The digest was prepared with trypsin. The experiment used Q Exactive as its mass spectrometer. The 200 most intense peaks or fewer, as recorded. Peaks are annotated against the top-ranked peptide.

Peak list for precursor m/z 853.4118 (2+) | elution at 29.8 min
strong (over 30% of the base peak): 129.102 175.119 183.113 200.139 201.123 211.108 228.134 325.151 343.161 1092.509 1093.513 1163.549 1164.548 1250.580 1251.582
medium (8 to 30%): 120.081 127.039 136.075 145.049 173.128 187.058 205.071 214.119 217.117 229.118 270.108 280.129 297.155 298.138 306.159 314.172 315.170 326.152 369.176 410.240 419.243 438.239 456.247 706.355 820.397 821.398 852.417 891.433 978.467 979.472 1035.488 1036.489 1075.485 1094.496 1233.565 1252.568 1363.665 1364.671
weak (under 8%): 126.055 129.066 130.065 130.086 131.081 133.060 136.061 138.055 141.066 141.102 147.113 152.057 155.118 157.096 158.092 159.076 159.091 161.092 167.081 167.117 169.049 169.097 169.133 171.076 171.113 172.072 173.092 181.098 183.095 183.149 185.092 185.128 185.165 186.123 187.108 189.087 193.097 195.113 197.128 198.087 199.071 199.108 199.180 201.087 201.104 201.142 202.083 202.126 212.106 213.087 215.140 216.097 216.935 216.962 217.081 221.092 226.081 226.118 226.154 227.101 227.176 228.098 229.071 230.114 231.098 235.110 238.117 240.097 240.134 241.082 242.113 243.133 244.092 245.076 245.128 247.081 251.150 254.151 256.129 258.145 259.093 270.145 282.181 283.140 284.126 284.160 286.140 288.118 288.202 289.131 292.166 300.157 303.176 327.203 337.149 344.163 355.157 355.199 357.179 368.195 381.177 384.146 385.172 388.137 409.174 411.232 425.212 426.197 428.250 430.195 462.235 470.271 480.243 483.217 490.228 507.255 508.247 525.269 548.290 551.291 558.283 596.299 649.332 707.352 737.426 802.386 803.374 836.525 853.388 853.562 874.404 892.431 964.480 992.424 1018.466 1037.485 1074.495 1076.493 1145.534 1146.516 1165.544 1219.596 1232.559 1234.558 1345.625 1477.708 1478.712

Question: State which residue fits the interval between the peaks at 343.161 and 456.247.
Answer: The spacing of 113.086 matches leucine or isoleucine (L/I), whose residue mass is 113.084.

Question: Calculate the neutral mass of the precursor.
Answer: The m/z less the proton mass (1.00728), all multiplied by 2, is 1704.809 Da.

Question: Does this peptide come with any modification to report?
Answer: No modifications to list.

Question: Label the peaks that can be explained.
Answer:
175.119 → y1 +R
306.159 → y2 +M
419.243 → y3 +I
548.290 → y4 +E
649.332 → y5 +T
706.355 → y6 +G
820.397 → y7 +N
891.433 → y8 +A
978.467 → y9 +S
1035.488 → y10 +G
1092.509 → y11 +G
1163.549 → y12 +A
1250.580 → y13 +S
1363.665 → y14 +L
1477.708 → y15 +N
229.118 → b2 +EV
343.161 → b3 +N
456.247 → b4 +L
158.092 → y1-NH3
289.131 → y2-NH3
802.386 → y7-H2O
803.374 → y7-NH3
874.404 → y8-NH3
1018.466 → y10-NH3
1074.495 → y11-H2O
1075.485 → y11-NH3
1145.534 → y12-H2O
1146.516 → y12-NH3
1232.559 → y13-H2O
211.108 → b2-H2O
325.151 → b3-H2O
438.239 → b4-H2O
525.269 → b5-H2O
596.299 → b6-H2O
201.123 → a2
315.170 → a3
428.250 → a4
129.066 → int AG
131.081 → int SA-CO
141.066 → int SA-H2O
159.076 → int SA
172.072 → int NG
186.123 → int VN-CO
198.087 → int SAG-H2O
200.139 → int NL-CO
202.083 → int GGS
213.087 → int TE-H2O
214.119 → int VN
215.140 → int EI-CO
216.097 → int SAG
228.134 → int NL
231.098 → int TE
243.133 → int EI
270.108 → int GTE-H2O
288.118 → int GTE
327.203 → int VNL
202.126 → a2 iso1
326.152 → b3-H2O iso1
344.163 → b3 iso1
821.398 → y7 iso1
892.431 → y8 iso1
979.472 → y9 iso1
1036.489 → y10 iso1
1037.485 → y10 iso2
1076.493 → y11-NH3 iso1
1093.513 → y11 iso1
1164.548 → y12 iso1
1165.544 → y12 iso2
1233.565 → y13-H2O iso1
1234.558 → y13-H2O iso2
1251.582 → y13 iso1
1364.671 → y14 iso1
1478.712 → y15 iso1

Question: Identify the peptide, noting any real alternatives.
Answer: EVNLSAGGSANGTEIMR - almost certain, 99%

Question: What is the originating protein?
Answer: F-actin-capping protein subunit alpha (AA0117_g6690, A0A177D7Z3, Alternaria alternata), residues 197 to 213.